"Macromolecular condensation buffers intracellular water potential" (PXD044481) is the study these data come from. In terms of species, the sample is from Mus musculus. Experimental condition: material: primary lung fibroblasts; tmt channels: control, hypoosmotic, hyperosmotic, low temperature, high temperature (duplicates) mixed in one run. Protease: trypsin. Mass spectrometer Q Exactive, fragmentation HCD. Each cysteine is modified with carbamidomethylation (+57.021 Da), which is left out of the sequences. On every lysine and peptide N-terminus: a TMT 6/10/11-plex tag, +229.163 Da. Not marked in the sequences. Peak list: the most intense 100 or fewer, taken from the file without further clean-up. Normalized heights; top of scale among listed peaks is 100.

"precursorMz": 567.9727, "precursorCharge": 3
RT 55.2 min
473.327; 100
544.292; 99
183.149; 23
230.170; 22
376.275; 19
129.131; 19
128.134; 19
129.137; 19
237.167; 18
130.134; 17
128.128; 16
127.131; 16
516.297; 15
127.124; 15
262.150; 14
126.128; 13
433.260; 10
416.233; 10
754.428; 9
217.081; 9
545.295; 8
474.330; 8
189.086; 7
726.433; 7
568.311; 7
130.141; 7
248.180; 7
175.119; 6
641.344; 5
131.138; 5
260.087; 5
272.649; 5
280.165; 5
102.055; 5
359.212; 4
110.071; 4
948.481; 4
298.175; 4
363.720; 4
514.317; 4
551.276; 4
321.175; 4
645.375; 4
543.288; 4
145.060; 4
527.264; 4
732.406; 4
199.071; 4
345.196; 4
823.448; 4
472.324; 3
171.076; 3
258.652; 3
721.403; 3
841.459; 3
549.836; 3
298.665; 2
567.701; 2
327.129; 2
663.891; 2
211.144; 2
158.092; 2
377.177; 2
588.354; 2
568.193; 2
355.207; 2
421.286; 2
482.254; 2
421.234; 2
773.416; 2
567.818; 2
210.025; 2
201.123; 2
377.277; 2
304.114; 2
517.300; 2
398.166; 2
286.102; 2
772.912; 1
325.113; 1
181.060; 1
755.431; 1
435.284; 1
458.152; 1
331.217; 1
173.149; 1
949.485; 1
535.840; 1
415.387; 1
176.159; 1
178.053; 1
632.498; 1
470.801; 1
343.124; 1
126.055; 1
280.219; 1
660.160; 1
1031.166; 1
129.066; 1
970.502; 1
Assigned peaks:
ion	m/z
E immonium	102.055
reporter ion	126.128
reporter ion	127.124
reporter ion	127.131
reporter ion	128.128
reporter ion	128.134
reporter ion	129.131
reporter ion	129.137
reporter ion	130.134
reporter ion	130.141
reporter ion	131.138
internal-SG	145.060
internal-PI-CO	183.149
internal-SE-CO	189.086
internal-SE-H2O	199.071
internal-IS	201.123
internal-PI	211.144
internal-SE	217.081
tag ion	230.170
y2++	237.167
internal-SGD	260.087
internal-PIS-H2O	280.165
internal-SES-H2O	286.102
internal-PIS	298.175
internal-SES	304.114
a1	331.217
b1	359.212
y1	376.275
y1 iso1	377.277
b2	416.233
y2	473.327
y2 iso1	474.330
a3	516.297
a3 iso1	517.300
b3-NH3	527.264
b3	544.292
b3 iso1	545.295
y3	588.354
b4	641.344
y4	645.375
a5	726.433
y5	732.406
b5	754.428
b5 iso1	755.431
b6-H2O	823.448
b6	841.459
y7	948.481
y7 iso1	949.485
b7	970.502
Candidates, best first: {"EGQPISESGDPK": "confident"}
Mods: only the fixed ones | Elemental formula: C67[13C]8H122N16[15N]2O26 | Theoretical neutral mass: 1700.8987 Da | Precursor error: -1.4 ppm | Explained intensity: 80% | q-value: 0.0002 | Protein match: Signal-induced proliferation-associated protein 1 (Sipa1, P46062) | Position in protein: 944-955 | Taxon: Mus musculus